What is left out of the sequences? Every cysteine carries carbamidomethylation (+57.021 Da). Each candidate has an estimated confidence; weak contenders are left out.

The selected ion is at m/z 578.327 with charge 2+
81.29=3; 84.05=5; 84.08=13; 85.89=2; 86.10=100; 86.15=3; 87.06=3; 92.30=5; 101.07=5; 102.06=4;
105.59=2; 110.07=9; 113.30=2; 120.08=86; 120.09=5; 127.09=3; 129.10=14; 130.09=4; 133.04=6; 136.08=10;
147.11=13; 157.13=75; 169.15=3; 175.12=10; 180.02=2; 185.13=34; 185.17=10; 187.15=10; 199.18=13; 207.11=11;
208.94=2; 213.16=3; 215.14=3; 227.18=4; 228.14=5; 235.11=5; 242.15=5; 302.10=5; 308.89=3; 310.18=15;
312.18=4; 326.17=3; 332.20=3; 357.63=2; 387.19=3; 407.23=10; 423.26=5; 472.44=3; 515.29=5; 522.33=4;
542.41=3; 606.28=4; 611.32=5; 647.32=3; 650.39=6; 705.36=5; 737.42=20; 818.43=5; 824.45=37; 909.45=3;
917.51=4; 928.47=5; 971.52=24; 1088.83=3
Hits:
- ALFSSGAVLYK (0.99)
Theoretical neutral mass: 1154.6336 Da | Bond coverage: 8 of 10 | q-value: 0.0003 | From protein: Squalene monooxygenase (Sqle, P52019) | Residues: 544-554 | Protein's organism: Mus musculus
Matched peaks:
147.11 y1
310.18 y2
423.26 y3
522.33 y4
650.39 y6
737.42 y7
824.45 y8
971.52 y9
185.13 b2
332.20 b3
129.10 y1-H2O
130.09 y1-NH3
157.13 a2
185.17 internal-VL-CO
207.11 internal-FS-CO
213.16 internal-VL
228.14 internal-GAV
235.11 internal-FS
84.08 imm. K-NH3
86.10 imm. L/I
120.08 imm. F
136.08 imm. Y

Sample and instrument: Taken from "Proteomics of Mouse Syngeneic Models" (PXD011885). Sampled organism(s): Mus musculus. Sample details: strain: EMT6; tumor type: breast cancer; extract: membrane-enriched fraction. Digestion protease: trypsin. Measured on Q Exactive (HCD).